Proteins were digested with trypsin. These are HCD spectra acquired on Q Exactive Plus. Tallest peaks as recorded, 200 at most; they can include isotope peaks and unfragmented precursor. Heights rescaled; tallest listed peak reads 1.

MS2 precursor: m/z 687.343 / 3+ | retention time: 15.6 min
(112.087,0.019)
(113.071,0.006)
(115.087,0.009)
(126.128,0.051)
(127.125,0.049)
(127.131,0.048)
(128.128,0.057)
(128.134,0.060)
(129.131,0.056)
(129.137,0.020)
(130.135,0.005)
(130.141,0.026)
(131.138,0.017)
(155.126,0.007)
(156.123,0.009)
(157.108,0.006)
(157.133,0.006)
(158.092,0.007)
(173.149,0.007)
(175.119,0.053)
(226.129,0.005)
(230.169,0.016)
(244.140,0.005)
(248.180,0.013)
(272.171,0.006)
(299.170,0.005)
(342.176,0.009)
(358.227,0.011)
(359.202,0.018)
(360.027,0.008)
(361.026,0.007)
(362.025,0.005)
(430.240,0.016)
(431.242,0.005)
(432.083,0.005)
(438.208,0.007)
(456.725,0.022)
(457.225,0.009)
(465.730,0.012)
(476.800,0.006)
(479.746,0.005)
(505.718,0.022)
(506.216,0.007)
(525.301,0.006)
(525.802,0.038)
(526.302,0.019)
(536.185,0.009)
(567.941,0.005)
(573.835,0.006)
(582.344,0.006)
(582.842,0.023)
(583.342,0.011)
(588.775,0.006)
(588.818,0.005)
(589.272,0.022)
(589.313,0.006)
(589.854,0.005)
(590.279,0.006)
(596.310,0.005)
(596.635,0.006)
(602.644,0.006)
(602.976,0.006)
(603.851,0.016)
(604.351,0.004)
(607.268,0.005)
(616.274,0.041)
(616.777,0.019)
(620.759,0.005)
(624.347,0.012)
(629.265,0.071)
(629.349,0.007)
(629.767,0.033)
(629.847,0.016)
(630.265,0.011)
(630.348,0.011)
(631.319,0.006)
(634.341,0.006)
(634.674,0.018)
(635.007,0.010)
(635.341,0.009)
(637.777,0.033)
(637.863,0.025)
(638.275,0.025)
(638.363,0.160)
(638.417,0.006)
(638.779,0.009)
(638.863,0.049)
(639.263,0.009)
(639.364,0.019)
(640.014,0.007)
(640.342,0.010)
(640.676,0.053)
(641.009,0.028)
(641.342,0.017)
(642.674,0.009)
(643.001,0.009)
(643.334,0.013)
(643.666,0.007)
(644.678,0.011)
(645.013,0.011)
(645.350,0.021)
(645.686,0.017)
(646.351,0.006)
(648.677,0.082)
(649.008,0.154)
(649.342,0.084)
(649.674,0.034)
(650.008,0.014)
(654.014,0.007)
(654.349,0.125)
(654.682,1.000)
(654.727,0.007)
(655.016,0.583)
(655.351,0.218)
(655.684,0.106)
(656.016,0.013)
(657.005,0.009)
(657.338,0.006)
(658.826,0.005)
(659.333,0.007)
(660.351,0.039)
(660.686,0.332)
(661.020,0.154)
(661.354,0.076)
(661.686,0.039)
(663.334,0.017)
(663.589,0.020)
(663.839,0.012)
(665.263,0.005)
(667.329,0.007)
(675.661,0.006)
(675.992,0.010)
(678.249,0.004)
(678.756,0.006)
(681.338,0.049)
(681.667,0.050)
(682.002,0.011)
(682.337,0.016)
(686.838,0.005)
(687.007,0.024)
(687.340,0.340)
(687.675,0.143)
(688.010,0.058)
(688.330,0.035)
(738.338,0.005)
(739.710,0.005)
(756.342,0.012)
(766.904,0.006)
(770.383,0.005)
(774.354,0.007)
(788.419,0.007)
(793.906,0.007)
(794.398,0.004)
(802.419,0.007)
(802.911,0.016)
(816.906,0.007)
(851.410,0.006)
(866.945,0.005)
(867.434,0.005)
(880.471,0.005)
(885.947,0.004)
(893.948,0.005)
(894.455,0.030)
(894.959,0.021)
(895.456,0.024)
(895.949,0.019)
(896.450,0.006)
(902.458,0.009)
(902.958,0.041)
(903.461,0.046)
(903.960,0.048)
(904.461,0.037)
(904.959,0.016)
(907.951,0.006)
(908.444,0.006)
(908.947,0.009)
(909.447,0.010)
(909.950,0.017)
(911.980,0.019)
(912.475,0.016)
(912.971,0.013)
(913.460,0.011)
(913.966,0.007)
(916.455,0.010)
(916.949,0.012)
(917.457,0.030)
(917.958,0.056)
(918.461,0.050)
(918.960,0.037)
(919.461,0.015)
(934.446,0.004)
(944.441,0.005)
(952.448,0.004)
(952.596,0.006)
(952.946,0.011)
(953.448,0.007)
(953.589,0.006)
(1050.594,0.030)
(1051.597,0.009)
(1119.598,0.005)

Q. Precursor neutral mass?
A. It is 2059.007 Da, since (m/z − 1.00728) × 3 gives that value.

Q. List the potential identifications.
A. (+229.16)-QYK(+229.16)GDRS(+79.97)PC(+57.02)APSR (firm, 99%)

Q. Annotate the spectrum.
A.
mz,ion
112.087,imm. R-NH3
126.128,tag reporter
127.125,tag reporter
127.131,tag reporter
128.128,tag reporter
128.134,tag reporter
129.131,tag reporter
129.137,tag reporter
130.135,tag reporter
130.141,tag reporter
131.138,tag reporter
157.108,y1-H2O
158.092,y1-NH3
175.119,y1
230.169,whole tag
244.140,y2-H2O
342.176,y3-NH3
358.227,b1
359.202,y3
430.240,y4
431.242,y4 iso1
456.725,y8-H3PO4 2+
457.225,y8-H3PO4 2+ iso1
505.718,y8 2+
506.216,y8 2+ iso1
525.802,b5 2+
526.302,b5 2+ iso1
536.185,int DRS(+79.97)P
603.851,b6 2+
604.351,b6 2+ iso1
638.363,b7-H3PO4 2+
638.863,b7-H3PO4 2+ iso1
639.364,b7-H3PO4 2+ iso2
654.682,p-H3PO4 3+
655.016,p-H3PO4 3+ iso1
655.351,p-H3PO4 3+ iso2
655.684,p-H3PO4 3+ iso3
681.338,p-H2O 3+
681.667,p-H2O 3+ iso1
682.002,p-H2O 3+ iso2
682.337,p-H2O 3+ iso3
687.340,p 3+
687.675,p 3+ iso1
688.010,p 3+ iso2
756.342,y7-H3PO4
766.904,b9-H3PO4 2+
802.419,b10-H3PO4 2+
802.911,y12-H3PO4 2+
851.410,b10 2+
934.446,b12-H2O 2+
1050.594,b5
1051.597,b5 iso1

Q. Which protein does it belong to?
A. Polypyrimidine tract-binding protein 1 (ptbp3, E7FB37), residues 17 to 29.